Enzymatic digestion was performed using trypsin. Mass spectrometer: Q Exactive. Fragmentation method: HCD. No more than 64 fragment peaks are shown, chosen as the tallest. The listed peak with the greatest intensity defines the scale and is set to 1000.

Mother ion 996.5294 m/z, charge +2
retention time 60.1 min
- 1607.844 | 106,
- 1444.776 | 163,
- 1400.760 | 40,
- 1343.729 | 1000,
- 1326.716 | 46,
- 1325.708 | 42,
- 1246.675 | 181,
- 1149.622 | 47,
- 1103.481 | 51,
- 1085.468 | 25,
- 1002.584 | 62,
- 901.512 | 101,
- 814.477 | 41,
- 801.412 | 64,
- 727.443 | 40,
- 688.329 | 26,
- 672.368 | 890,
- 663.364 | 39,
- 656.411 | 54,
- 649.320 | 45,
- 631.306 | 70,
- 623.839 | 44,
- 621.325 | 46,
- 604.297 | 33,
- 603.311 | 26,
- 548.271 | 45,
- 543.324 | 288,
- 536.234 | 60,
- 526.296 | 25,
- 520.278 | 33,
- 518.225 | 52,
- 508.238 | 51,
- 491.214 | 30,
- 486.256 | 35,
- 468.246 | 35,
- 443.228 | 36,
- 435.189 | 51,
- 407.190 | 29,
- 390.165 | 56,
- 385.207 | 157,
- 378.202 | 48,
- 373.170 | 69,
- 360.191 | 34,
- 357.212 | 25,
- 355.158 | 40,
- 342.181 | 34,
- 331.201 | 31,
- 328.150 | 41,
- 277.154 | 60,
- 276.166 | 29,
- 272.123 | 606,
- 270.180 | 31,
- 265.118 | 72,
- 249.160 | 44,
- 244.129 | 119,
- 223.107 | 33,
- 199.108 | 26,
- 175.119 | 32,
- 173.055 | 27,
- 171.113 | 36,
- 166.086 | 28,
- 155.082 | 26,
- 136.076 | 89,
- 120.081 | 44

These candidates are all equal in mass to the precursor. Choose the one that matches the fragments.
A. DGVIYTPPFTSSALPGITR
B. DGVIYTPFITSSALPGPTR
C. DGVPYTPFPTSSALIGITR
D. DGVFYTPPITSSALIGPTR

Choose A, DGVIYTPPFTSSALPGITR. b and y ions matched in the spectrum: 19 for A, 13 for B, 4 for C and 9 for D.

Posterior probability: 0.99
Assignments:
F immonium: 120.081
Y immonium: 136.076
internal PG: 155.082
internal GI: 171.113
b2: 173.055
y1: 175.119
internal TP: 199.108
a3: 244.129
internal IY-CO: 249.160
internal YT: 265.118
internal GVI: 270.180
b3: 272.123
y2: 276.166
internal IY: 277.154
internal PPF: 342.181
a4: 357.212
internal IYT-H2O: 360.191
internal IYT: 378.202
b4: 385.207
internal TPPF: 443.228
a5: 520.278
y5-NH3: 526.296
y5: 543.324
b5: 548.271
a6: 621.325
y12^2: 623.839
b6-H2O: 631.306
b6: 649.320
y6: 656.411
y13-H2O^2: 663.364
y13^2: 672.368
y7: 727.443
y8: 814.477
y9: 901.512
y11: 1149.622
y12: 1246.675
y13-H2O: 1325.708
y13-H2O+i: 1326.716
y13: 1343.729
y14: 1444.776
y15: 1607.844